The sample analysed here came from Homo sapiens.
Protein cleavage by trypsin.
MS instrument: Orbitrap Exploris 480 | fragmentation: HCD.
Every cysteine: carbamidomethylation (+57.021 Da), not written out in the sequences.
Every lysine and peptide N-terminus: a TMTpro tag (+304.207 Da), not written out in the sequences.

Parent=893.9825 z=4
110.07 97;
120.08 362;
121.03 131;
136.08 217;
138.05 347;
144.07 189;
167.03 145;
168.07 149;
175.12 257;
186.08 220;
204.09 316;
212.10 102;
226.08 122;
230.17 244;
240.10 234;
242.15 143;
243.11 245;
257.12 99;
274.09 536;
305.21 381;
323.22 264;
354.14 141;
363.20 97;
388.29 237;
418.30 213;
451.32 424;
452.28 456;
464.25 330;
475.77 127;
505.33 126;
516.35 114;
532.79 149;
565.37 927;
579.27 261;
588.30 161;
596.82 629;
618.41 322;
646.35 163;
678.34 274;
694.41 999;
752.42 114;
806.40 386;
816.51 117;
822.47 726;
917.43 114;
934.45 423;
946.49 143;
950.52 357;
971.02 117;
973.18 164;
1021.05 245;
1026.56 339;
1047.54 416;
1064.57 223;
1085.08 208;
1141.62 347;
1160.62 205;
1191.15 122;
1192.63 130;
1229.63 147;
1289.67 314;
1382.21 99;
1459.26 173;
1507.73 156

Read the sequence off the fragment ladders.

For the precursor at m/z 893.9825 in charge state 4+, the neutral mass is 3571.901 Da.

y series, C-terminal residue first, counted from water plus a proton (19.018):
y1 175.12: +156.10 = R
y3 363.20: +188.08 = a gap (could be G + M, or S + T, in either order)
y4 464.25: +101.05 = T
y5 579.27: +115.02 = D
y6 678.34: +99.07 = V
y7 806.40: +128.06 = Q
y8 934.45: +128.05 = Q
y9 1047.54: +113.09 = L/I
y10 1160.62: +113.08 = L/I
y11 1289.67: +129.05 = E
y(n) 1507.73: +218.06 = a gap (could be A + M(+15.99), or M + S, in either order)
What remains between the final y ion and the whole peptide (MH+)? 2065.18 = a stretch that the mass alone does not identify

b series, reading in from the N-terminus, initial value a proton (1.007):
b1 452.28: +451.27 = F with the terminal +304.21
b2 565.37: +113.09 = L/I
b3 694.41: +129.04 = E
b4 822.47: +128.06 = Q
b5 950.52: +128.05 = Q
b6 1064.57: +114.05 = N
b7 1192.63: +128.06 = Q

Given the precursor mass, the b ion at 1192.63 and the y ion at 1507.73 break bonds that are 873.56 apart: a stretch that the mass alone does not identify

Reading, N- to C-terminus: FLEQQNQ{873.56}{218.06}ELLQQVDT{188.08}R (unresolved stretches are given as masses). Any L could be I.

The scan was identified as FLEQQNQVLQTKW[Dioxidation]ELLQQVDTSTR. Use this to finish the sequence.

Gap 873.56 -> VLQTK[TMTpro] (873.561)
Gap 218.06 -> W[Dioxidation] (218.069)
Gap 188.08 -> ST (188.080)
Whole peptide: calculated 3571.913 Da, measured 3571.901.

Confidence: 90%
Annotation:
175.12,y1
363.20,y3
464.25,y4
579.27,y5
678.34,y6
806.40,y7
934.45,y8
1047.54,y9
1160.62,y10
1289.67,y11
1507.73,y12
1021.05,y14++
1085.08,y15++
1141.62,y16++
1191.15,y17++
452.28,b1
565.37,b2
694.41,b3
822.47,b4
950.52,b5
1064.57,b6
1192.63,b7
917.43,y8-NH3
242.15,int LQ
243.11,int QN
257.12,int QQ
752.42,int TKW[Dioxidation]
120.08,F immonium
305.21,intact tag